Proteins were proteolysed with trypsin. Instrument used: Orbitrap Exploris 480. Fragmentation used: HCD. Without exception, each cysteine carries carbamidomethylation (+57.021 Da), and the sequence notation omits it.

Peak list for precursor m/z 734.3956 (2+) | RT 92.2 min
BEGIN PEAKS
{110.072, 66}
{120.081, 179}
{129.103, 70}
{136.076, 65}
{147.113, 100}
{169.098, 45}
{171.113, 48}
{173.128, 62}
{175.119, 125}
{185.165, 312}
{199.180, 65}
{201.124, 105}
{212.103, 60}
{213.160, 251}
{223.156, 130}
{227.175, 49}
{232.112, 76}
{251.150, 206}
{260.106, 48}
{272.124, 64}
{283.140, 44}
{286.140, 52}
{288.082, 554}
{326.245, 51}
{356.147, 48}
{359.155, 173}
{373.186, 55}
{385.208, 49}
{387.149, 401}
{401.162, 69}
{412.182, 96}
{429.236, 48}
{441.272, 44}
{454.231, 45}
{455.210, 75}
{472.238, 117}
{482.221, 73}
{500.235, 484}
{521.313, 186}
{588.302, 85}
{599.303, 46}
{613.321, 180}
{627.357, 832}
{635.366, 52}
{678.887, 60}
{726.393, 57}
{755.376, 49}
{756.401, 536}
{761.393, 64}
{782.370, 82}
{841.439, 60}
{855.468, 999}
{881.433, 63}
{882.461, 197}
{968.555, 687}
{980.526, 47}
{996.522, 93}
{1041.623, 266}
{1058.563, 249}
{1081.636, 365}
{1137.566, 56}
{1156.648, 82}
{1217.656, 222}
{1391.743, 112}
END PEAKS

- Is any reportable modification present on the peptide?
  Modifications to report: none.

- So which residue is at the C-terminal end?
  R, that is, arginine.

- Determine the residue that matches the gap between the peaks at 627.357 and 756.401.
  The spacing of 129.044 matches glutamate (E), whose residue mass is 129.043.

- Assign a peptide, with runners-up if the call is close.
  DGDVLIVEPGAQVR (99%)

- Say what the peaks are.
  175.12 y1 | 627.36 y6 | 756.40 y7 | 855.47 y8 | 968.56 y9 | 1081.64 y10 | 288.08 b3 | 387.15 b4 | 500.24 b5 | 613.32 b6 | 482.22 b5-H2O | 359.16 a4 | 472.24 a5 | 185.17 int(VL-CO) | 199.18 int(LI-CO) | 213.16 int(VL) | 227.18 int(LI) | 272.12 int(GDV) | 326.25 int(VLI) | 385.21 int(GDVL) | 441.27 int(DVLI)

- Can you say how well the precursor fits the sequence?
  The computed m/z is 734.3937; the error is therefore +2.5 ppm.

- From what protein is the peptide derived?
  Phage-related transcriptional regulator (RL0568, Q1MLU2, Rhizobium johnstonii), residues 155 to 168; it is shared, with other genes numbering 14.

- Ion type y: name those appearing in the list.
  y1, y6, y7, y8, y9 and y10.